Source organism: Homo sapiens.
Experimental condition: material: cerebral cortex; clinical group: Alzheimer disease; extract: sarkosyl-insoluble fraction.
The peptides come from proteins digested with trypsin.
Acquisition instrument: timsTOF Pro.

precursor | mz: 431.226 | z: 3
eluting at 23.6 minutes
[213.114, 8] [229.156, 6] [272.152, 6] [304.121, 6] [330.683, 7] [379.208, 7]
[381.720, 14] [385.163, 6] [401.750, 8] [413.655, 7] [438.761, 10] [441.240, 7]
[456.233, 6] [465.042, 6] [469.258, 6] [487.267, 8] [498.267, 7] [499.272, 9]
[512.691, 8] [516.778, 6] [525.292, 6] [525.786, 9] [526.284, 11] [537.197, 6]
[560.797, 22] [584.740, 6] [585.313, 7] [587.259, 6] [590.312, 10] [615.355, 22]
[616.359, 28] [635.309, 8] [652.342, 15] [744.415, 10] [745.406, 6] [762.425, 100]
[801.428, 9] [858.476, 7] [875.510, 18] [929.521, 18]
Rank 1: GGGAC[Propionamide]LFNRPTK
Match confidence: probable, 90%
Share of listed intensity explained: 45%
Bond coverage: 5 of 11
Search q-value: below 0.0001
Protein's organism: Homo sapiens
Neutral mass: 1290.656 Da
Ions assigned: y6²⁺ at 381.720, y8-NH3²⁺ at 516.778, y8²⁺ at 525.292, y9²⁺ at 560.797, y5 at 615.355, y6-H2O at 744.415, y6-NH3 at 745.406, y6 at 762.425, y7-NH3 at 858.476, y7 at 875.510